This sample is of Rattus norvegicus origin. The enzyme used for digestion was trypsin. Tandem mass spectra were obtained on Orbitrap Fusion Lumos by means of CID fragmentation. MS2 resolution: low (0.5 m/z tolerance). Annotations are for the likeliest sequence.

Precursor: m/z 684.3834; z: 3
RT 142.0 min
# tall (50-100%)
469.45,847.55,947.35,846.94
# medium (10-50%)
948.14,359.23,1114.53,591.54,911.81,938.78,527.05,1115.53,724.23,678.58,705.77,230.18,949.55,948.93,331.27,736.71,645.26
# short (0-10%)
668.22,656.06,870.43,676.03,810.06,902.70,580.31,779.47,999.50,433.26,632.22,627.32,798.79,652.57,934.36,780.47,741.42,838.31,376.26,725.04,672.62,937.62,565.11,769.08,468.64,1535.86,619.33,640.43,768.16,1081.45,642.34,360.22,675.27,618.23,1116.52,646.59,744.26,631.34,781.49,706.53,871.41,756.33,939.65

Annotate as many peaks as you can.
mz,ion
376.26,y1 +K(+229.16)
433.26,y2 +G
580.31,y3 +F
937.62,y4 +K(+229.16)
469.45,y4(2+)
527.05,y5(2+) +D
591.54,y6(2+) +E
656.06,y7(2+) +E
705.77,y8(2+) +V
798.79,y9(2+) +W
846.94,y10(2+) +P
565.11,y10(3+)
359.23,b1 +(+229.16)-E
642.34,b3 +PW
741.42,b4 +V
870.43,b5 +E
999.50,b6 +E
1114.53,b7 +D
736.71,b8(2+) +K(+229.16)
810.06,b9(2+) +F
331.27,a1
678.58,parent-18(3+)
360.22,b1 13C
871.41,b5 13C
1115.53,b7 13C

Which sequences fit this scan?
(+229.16)-EPWVEEDK(+229.16)FGK(+229.16)
Confidence in the match: confident, 99%